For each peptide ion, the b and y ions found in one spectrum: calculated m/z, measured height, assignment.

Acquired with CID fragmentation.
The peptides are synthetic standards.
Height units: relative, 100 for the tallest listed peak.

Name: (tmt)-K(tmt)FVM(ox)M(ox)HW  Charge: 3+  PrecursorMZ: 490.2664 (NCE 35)
	205.0972 14 [y1]
	294.2177 3 [b1++]
	342.1561 5 [y2]
	368.1513 3 [y5++]
	417.2861 12 [b3++]
	441.6855 9 [y6++]
	564.3215 33 [b5++]
	587.4281 20 [b1]
	632.8510 100 [b6++]
	636.2269 1 [y4]

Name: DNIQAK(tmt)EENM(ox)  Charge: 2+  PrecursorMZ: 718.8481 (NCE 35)
	230.0771 18 [b2]
	280.0962 42 [y2]
	343.1612 21 [b3]
	409.1388 18 [y3]
	448.2233 12 [y5++]
	450.2610 3 [b6++]
	471.2198 15 [b4]
	483.7418 12 [y6++]
	514.7823 15 [b7++]
	538.1813 24 [y4]
	542.2569 36 [b5]
	547.7711 76 [y7++]
	579.3036 24 [b8++]
	604.3131 88 [y8++]
	636.3251 94 [b9++]
	661.3346 61 [y9++]
	895.4393 97 [y5]
	899.5148 100 [b6]
	966.4764 100 [y6]
	1028.5574 55 [b7]
	1094.5349 33 [y7]
	1157.6000 79 [b8]
	1207.6190 3 [y8]
	1271.6429 24 [b9]

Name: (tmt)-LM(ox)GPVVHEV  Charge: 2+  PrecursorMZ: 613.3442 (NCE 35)
	343.2543 1 [b1]
	384.1878 17 [y3]
	483.2562 4 [y4]
	490.2897 55 [b2]
	547.3112 1 [b3]
	554.8047 100 [b8++]
	582.3246 13 [y5]
	679.3774 2 [y6]
	743.4323 11 [b5]
	842.5007 42 [b6]
	979.5596 4 [b7]

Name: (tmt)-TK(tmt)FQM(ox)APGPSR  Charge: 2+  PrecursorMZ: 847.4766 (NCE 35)
	331.2179 10 [b1]
	359.2037 12 [y3]
	416.2252 6 [y4]
	503.7424 6 [y9++]
	513.2780 100 [y5]
	584.3151 51 [y6]
	591.3413 6 [b6++]
	639.8677 6 [b7++]
	668.3784 12 [b8++]
	682.3713 22 [y10++]
	688.4758 45 [b2]
	716.9048 7 [b9++]
	731.3505 15 [y7]
	760.4208 42 [b10++]
	835.5442 42 [b3]
	859.4091 24 [y8]
	963.6028 31 [b4]
	1006.4775 40 [y9]
	1110.6382 31 [b5]
	1181.6753 93 [b6]
	1278.7280 6 [b7]
	1335.7495 7 [b8]
	1363.7354 15 [y10]
	1432.8022 1 [b9]
	1519.8344 27 [b10]

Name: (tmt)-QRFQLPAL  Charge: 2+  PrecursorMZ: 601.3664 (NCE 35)
	203.1390 2 [y2]
	300.1918 27 [y3]
	358.2288 4 [b1]
	395.2321 30 [b4++]
	413.2758 5 [y4]
	422.7556 2 [y7++]
	451.7741 36 [b5++]
	500.3005 43 [b6++]
	514.3299 10 [b2]
	535.8190 100 [b7++]
	541.3344 1 [y5]
	661.3983 4 [b3]
	688.4028 1 [y6]
	789.4569 14 [b4]
	844.5040 9 [y7]
	902.5410 49 [b5]
	1070.6309 3 [b7]

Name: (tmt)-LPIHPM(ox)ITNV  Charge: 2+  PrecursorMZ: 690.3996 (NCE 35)
	333.1768 1 [y3]
	343.2543 30 [b1]
	394.2550 2 [b5++]
	440.3070 3 [b2]
	446.2609 2 [y4]
	467.7727 32 [b6++]
	524.3148 41 [b7++]
	553.3911 36 [b3]
	574.8386 36 [b8++]
	593.2963 1 [y5]
	631.8600 100 [b9++]
	690.3491 3 [y6]
	787.5027 1 [b5]
	827.4080 6 [y7]
	934.5381 3 [b6]
	1037.5448 13 [y9]
	1047.6222 2 [b7]

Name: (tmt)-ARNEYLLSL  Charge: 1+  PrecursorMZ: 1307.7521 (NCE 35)
	457.3084 19 [b2]
	571.3514 45 [b3]
	700.3940 100 [b4]
	863.4573 27 [b5]
	976.5413 39 [b6]
	1007.5520 21 [y8]
	1089.6254 69 [b7]
	1176.6575 100 [b8]

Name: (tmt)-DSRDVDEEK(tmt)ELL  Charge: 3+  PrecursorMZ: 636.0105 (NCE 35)
	245.1860 1 [y2]
	294.6688 5 [b3++]
	345.1971 38 [b1]
	352.1823 35 [b4++]
	401.7165 7 [b5++]
	430.7682 1 [y5++]
	432.2292 2 [b2]
	459.2299 99 [b6++]
	523.7512 20 [b7++]
	588.3303 18 [b3]
	659.8506 6 [y9++]
	703.3572 5 [b4]
	731.4865 14 [y4]
	737.9012 2 [y10++]
	766.9015 2 [b9++]
	781.4172 100 [y11++]
	802.4257 5 [b5]
	831.4228 8 [b10++]
	860.5291 14 [y5]
	887.9648 2 [b11++]
	917.4526 6 [b6]
	989.5717 48 [y6]
	1046.4952 1 [b7]
	1104.5986 4 [y7]
	1175.5377 1 [b8]
	1203.6670 8 [y8]
	1318.6940 2 [y9]

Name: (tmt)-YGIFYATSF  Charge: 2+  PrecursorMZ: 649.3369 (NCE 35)
	253.1183 55 [y2]
	354.1660 27 [y3]
	425.2031 18 [y4]
	450.2550 9 [b2]
	563.3391 45 [b3]
	588.2664 36 [y5]
	710.4075 36 [b4]
	735.3348 18 [y6]
	873.4708 36 [b5]
	905.4404 18 [y8]
	944.5079 73 [b6]
	1045.5555 100 [b7]
	1132.5876 18 [b8]

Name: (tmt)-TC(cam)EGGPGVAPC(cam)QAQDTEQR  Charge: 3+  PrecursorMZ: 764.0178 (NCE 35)
	303.1775 2 [y2]
	432.2201 1 [y3]
	533.2678 5 [y4]
	568.2435 3 [y9++]
	616.7698 100 [y10++]
	620.2911 4 [b3]
	648.2947 6 [y5]
	652.2884 27 [y11++]
	677.3126 3 [b4]
	701.8226 3 [y12++]
	730.3334 2 [y13++]
	734.3340 13 [b5]
	776.3533 5 [y6]
	778.8597 6 [y14++]
	807.3705 1 [y15++]
	847.3904 4 [y7]
	888.4083 18 [b7]
	975.4490 2 [y8]
	987.4767 18 [b8]
	1058.5138 53 [b9]
	1135.4796 2 [y9]
	1232.5325 32 [y10]
	1303.5696 5 [y11]